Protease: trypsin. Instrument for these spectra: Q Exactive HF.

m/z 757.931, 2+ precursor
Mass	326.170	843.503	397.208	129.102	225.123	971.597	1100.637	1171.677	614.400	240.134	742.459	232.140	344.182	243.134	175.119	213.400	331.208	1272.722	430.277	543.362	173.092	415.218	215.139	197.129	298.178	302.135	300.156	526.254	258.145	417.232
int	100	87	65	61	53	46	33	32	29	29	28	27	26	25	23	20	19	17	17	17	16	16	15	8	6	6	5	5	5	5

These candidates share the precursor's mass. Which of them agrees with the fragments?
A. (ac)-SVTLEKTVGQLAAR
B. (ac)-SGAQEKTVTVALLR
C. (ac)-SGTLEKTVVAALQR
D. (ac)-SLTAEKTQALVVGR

Candidate D.

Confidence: 99%
Labelled peaks: 173.092 [int. TA], 175.119 [y1], 215.139 [a2], 225.123 [b2-H2O], 232.140 [y2], 240.134 [int. EK-H2O], 243.134 [b2], 258.145 [int. EK], 302.135 [int. TAE], 326.170 [b3-H2O], 331.208 [y3], 344.182 [b3], 397.208 [b4-H2O], 415.218 [b4], 430.277 [y4], 526.254 [b5-H2O], 543.362 [y5], 614.400 [y6], 742.459 [y7], 843.503 [y8], 971.597 [y9], 1100.637 [y10], 1171.677 [y11], 1272.722 [y12]